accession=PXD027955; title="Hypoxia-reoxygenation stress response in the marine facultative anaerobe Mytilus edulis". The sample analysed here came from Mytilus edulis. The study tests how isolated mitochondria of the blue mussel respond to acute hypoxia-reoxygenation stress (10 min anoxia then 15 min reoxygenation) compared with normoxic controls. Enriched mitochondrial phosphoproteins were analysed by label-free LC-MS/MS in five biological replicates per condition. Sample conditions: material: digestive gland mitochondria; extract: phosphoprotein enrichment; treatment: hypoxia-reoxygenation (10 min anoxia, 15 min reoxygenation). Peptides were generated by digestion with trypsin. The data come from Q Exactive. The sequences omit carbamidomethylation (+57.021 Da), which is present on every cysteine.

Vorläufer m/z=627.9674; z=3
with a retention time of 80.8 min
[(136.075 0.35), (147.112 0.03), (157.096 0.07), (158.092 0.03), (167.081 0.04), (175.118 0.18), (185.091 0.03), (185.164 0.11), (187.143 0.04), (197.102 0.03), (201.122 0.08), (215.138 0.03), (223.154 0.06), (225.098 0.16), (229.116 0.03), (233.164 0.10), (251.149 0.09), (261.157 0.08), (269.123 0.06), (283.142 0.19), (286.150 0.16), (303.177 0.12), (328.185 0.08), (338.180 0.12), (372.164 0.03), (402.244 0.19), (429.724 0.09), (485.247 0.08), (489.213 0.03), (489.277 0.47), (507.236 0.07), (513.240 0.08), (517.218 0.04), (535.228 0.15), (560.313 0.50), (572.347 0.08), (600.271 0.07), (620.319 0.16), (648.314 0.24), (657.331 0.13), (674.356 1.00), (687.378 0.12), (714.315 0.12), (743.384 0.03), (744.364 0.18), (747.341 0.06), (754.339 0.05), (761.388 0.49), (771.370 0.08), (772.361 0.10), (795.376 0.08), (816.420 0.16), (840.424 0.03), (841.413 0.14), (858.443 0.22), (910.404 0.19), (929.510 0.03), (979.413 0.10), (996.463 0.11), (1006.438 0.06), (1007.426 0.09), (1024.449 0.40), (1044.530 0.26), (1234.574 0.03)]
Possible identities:
1. YFSHLFDNPSNASVQR (99%)
Modified residues: none | Molecular formula: C84H120N24O26 | Calculated monoisotopic mass: 1880.8806 Da | Bond coverage: 12 of 15 | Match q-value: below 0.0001
Explained peaks: 175.118 [y1], 303.177 [y2], 402.244 [y3], 489.277 [y4], 560.313 [y5], 674.356 [y6], 761.388 [y7], 858.443 [y8], 429.724 [y8^2], 1234.574 [y11], 535.228 [b4], 648.314 [b5], 795.376 [b6], 910.404 [b7], 1024.449 [b8], 158.092 [y1-17], 286.150 [y2-17], 657.331 [y6-17], 743.384 [y7-18], 744.364 [y7-17], 840.424 [y8-18], 841.413 [y8-17], 517.218 [b4-18], 1006.438 [b8-18], 1007.426 [b8-17], 283.142 [a2], 507.236 [a4], 620.319 [a5], 157.096 [internal-PS-28], 167.081 [internal-PS-18], 185.091 [internal-PS], 197.102 [internal-SH-28], 223.154 [internal-HL-28], 225.098 [internal-SH], 233.164 [internal-LF-28], 251.149 [internal-HL], 261.157 [internal-LF], 338.180 [internal-SHL], 372.164 [internal-FSH], 485.247 [internal-FSHL], 513.240 [internal-HLFD], 136.075 [immonium Y]